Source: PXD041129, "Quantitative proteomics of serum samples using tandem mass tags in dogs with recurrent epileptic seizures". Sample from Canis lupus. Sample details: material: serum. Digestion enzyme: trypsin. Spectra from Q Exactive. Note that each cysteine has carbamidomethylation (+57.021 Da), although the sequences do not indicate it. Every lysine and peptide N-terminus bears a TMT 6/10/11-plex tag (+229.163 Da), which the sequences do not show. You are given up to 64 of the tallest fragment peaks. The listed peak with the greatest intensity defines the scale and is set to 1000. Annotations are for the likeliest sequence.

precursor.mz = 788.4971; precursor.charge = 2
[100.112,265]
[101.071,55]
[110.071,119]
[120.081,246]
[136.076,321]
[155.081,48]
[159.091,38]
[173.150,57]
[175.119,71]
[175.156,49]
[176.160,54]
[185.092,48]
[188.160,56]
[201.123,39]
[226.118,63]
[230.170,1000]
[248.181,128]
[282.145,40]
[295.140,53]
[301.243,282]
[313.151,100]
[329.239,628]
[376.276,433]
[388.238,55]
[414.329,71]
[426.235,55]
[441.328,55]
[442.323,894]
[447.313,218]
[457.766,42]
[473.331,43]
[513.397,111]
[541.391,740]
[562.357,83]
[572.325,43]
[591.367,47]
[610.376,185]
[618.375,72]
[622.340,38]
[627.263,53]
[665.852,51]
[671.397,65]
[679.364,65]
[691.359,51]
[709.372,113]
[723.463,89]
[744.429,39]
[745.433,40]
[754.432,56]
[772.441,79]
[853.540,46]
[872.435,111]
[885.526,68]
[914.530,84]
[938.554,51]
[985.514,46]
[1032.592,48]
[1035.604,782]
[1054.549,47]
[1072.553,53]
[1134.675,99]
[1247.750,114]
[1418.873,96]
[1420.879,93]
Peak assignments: y1 at 376.28, y2 at 447.31, y3 at 610.38, y4 at 723.46, y6 at 938.55, y7 at 1035.60, y8 at 1134.68, y9 at 1247.75, b1 at 329.24, b2 at 442.32, b3 at 541.39, b6 at 853.54, a1 at 301.24, a2 at 414.33, a3 at 513.40, int PS at 185.09, int PSQ-H2O at 295.14, int PSQ at 313.15, int PSQL at 426.24, immonium Q at 101.07, immonium Y at 136.08, cleaved tag at 230.17
Best hit: VLVPSQLYAK [99%]
Modifications: only the fixed ones
Formula: C69[13C]8H128N14[15N]2O18
Monoisotopic mass: 1574.9802 Da
Error: -0.3 ppm
Matched intensity: 68%
Bonds covered: 8 of 9
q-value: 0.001
Termini: one end was not made by the enzyme
Stretches of unproven order: S5-Q6